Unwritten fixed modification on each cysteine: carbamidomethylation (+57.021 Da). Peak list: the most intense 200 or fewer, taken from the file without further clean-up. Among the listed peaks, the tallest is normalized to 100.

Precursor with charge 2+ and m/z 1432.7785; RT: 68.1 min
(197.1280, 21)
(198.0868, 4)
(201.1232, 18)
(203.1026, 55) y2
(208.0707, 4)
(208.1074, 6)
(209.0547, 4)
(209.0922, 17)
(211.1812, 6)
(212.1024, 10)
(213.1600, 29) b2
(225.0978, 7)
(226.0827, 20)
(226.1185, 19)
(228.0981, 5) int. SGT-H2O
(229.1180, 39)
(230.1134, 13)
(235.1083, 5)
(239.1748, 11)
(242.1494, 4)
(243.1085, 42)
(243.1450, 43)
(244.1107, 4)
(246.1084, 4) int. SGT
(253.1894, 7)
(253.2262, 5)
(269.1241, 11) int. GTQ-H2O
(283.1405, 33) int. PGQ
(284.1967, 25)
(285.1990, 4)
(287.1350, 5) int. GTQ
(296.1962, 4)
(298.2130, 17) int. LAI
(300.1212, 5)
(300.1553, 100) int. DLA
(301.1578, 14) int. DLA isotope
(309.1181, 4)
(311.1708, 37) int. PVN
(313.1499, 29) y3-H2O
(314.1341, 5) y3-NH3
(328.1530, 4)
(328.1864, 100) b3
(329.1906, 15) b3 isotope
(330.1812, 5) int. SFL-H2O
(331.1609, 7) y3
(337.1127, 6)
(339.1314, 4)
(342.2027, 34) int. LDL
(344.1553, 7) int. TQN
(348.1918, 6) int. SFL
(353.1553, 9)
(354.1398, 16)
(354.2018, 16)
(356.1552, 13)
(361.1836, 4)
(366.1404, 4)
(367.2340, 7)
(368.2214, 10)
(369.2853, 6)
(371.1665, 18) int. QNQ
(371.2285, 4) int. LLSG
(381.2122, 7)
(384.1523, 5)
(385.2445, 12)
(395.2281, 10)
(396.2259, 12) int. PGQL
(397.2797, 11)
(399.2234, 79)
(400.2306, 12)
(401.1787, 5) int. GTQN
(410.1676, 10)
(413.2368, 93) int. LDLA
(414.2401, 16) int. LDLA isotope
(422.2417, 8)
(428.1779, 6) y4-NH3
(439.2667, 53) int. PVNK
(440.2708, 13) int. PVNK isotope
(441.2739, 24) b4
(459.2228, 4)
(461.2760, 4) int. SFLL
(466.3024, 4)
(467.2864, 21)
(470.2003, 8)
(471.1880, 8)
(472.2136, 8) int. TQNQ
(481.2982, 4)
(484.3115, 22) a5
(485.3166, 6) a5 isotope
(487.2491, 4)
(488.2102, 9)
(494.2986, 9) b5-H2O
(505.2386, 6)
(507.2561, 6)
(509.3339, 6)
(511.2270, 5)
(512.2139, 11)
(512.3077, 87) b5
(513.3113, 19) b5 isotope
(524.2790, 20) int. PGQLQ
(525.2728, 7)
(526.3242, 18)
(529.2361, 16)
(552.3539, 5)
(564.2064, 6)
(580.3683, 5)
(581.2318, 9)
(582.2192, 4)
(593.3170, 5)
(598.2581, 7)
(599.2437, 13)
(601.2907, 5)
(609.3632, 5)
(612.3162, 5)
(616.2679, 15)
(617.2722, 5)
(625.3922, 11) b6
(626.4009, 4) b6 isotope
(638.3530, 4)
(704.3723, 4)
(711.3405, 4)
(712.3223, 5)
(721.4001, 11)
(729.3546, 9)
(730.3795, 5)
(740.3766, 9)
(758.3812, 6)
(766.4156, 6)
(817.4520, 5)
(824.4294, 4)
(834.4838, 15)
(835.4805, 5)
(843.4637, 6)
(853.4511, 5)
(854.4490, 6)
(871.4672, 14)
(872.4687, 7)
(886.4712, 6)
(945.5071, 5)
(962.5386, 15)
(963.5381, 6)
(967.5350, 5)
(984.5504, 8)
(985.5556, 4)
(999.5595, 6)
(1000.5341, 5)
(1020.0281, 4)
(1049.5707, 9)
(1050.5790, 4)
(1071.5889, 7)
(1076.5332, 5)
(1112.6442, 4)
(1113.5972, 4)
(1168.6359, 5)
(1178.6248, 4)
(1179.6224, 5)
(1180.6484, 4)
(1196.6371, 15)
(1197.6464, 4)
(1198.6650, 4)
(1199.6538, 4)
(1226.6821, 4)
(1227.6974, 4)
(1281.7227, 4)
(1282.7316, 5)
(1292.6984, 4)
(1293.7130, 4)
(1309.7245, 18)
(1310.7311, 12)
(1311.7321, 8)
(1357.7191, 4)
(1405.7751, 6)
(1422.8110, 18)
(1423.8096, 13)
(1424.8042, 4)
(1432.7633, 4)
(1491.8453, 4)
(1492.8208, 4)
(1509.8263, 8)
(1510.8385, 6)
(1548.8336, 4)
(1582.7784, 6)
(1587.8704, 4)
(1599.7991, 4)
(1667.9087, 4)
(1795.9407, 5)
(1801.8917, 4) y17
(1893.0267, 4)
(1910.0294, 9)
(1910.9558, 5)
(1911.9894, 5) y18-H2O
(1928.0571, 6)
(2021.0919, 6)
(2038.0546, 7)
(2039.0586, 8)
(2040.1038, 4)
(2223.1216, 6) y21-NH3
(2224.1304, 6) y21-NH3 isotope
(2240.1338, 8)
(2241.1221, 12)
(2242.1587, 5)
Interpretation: VLDLAIPVNKPGQLQSFLLSGTQNQPS, 65%
Precursor neutral mass: 2863.542 Da

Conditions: The protease here was trypsin. Fragmentation was done with HCD.